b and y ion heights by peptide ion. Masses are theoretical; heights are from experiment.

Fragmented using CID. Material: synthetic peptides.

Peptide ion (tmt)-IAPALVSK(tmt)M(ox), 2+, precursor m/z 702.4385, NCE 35
mz:990.586 int:999 y7
mz:414.291 int:979 b2
mz:619.915 int:709 b8^2
mz:343.254 int:669 b1
mz:1061.623 int:559 y8
mz:794.534 int:260 b6
mz:582.381 int:170 b4
mz:610.343 int:160 y3
mz:709.412 int:100 y4
mz:822.496 int:70 y5
mz:881.566 int:70 b7
mz:523.311 int:40 y2
mz:531.315 int:40 y8^2
mz:893.533 int:40 y6
mz:495.796 int:20 y7^2
mz:511.344 int:20 b3

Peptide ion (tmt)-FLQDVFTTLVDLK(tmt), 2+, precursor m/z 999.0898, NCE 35
mz:733.408 int:999 b4
mz:489.360 int:819 y2
mz:1508.820 int:529 b11
mz:1264.771 int:450 y9
mz:1165.703 int:440 y8
mz:832.477 int:380 b5
mz:490.323 int:290 b2
mz:979.545 int:250 b6
mz:604.387 int:230 y3
mz:376.276 int:220 y1
mz:377.239 int:200 b1
mz:1018.635 int:200 y7
mz:917.587 int:190 y6
mz:1393.793 int:180 b10
mz:618.381 int:170 b3
mz:703.455 int:160 y4
mz:1379.798 int:160 y10
mz:816.539 int:150 y5
mz:1080.593 int:120 b7
mz:1507.857 int:120 y11
mz:1621.904 int:120 b12
mz:1620.941 int:110 y12
mz:1294.724 int:90 b9
mz:1181.640 int:80 b8
mz:690.403 int:10 y10^2

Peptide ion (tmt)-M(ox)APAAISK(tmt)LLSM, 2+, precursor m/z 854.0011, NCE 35
mz:735.960 int:999 b10^2
mz:1259.760 int:810 y10
mz:679.418 int:455 b9^2
mz:779.476 int:389 b11^2
mz:622.875 int:344 b8^2
mz:907.548 int:289 y6
mz:1330.797 int:266 y11
mz:448.243 int:178 b2
mz:377.206 int:155 b1
mz:800.454 int:144 b6
mz:1020.632 int:133 y7
mz:687.370 int:122 b5
mz:820.516 int:111 y5
mz:1091.670 int:100 y8
mz:665.902 int:89 y11^2
mz:616.333 int:55 b4
mz:581.857 int:33 y9^2
mz:630.383 int:33 y10^2
mz:1162.707 int:33 y9
mz:887.486 int:22 b7

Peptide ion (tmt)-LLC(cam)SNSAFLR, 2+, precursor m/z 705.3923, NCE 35
mz:1067.530 int:999 y9
mz:954.446 int:599 y8
mz:1122.582 int:509 b8
mz:456.338 int:480 b2
mz:343.254 int:470 b1
mz:975.513 int:380 b7
mz:1235.666 int:380 b9
mz:794.416 int:240 y7
mz:616.369 int:200 b3
mz:904.476 int:150 b6
mz:817.444 int:110 b5
mz:288.203 int:100 y2
mz:506.309 int:80 y4
mz:593.341 int:80 y5
mz:435.271 int:40 y3
mz:477.727 int:30 y8^2
mz:534.269 int:20 y9^2

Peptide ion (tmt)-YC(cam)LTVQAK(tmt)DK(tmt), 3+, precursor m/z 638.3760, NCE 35
mz:769.426 int:999 b9^2
mz:376.276 int:516 y1
mz:760.947 int:419 y9^2
mz:624.390 int:177 y7^2
mz:711.913 int:177 b8^2
mz:553.264 int:145 b2
mz:680.932 int:129 y8^2
mz:767.396 int:129 b4
mz:393.234 int:113 b1
mz:491.303 int:113 y2
mz:524.332 int:113 y5^2
mz:848.561 int:97 y3
mz:460.302 int:81 y4^2
mz:573.866 int:81 y6^2
mz:666.348 int:81 b3
mz:866.464 int:81 b5
mz:919.598 int:81 y4
mz:994.523 int:81 b6
mz:424.784 int:64 y3^2
mz:1047.656 int:48 y5
mz:1065.560 int:32 b7
mz:1146.725 int:32 y6
mz:1247.772 int:16 y7

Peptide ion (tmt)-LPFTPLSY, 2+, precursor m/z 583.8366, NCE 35
mz:688.423 int:999 b4
mz:479.250 int:770 y4
mz:898.560 int:361 b6
mz:269.113 int:169 y2
mz:985.592 int:144 b7
mz:343.254 int:84 b1
mz:824.419 int:72 y7
mz:182.081 int:48 y1
mz:587.375 int:12 b3